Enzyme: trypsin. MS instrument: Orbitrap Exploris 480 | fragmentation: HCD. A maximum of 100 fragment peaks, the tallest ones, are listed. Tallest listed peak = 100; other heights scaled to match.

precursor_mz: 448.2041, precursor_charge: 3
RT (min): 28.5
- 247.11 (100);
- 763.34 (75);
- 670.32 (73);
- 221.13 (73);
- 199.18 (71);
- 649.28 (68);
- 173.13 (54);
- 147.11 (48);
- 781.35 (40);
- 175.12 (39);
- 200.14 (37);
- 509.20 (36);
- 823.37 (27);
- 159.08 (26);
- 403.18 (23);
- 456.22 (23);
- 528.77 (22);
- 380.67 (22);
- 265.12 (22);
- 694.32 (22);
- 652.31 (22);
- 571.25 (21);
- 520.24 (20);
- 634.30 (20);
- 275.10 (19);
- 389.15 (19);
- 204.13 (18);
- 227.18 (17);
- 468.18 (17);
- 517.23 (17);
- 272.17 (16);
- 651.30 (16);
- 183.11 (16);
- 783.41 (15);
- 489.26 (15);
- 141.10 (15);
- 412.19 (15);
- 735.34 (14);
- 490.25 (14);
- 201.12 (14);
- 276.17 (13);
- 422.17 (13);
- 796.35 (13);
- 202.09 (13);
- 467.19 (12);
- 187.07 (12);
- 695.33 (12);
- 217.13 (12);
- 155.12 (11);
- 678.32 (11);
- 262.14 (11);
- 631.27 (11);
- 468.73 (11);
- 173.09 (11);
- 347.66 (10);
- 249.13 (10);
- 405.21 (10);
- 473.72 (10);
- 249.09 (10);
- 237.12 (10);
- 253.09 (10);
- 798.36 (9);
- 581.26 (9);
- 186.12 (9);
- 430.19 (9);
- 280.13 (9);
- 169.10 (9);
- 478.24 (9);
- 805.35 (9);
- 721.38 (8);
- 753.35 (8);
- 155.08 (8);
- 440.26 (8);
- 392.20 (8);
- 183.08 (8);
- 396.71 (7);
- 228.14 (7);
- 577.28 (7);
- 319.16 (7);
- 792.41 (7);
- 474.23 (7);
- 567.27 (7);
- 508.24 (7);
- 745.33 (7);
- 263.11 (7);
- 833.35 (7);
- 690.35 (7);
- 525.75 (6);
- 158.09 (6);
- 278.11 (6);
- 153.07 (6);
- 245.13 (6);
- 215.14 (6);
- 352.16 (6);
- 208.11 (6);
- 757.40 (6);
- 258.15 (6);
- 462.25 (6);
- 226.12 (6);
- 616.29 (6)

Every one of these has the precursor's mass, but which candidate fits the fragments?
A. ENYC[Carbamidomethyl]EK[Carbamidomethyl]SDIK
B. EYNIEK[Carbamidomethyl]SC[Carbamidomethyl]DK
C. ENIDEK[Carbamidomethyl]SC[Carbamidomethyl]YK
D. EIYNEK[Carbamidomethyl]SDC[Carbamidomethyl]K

Option: B; peptide: EYNIEK[Carbamidomethyl]SC[Carbamidomethyl]DK. Matched b and y ion counts: 3 for A, 12 for B, 1 for C and 9 for D.

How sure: 90%
Annotation: y1 (147.11), y2 (262.14), y3 (422.17), y4 (509.20), y5 (694.32), y5²⁺ (347.66), y6 (823.37), y6²⁺ (412.19), y7²⁺ (468.73), y8²⁺ (525.75), b4 (520.24), b5 (649.28), y6-H2O (805.35), y6-H2O²⁺ (403.18), y8-NH3²⁺ (517.23), b2-H2O (275.10), b3-H2O (389.15), b5-H2O (631.27), a2 (265.12)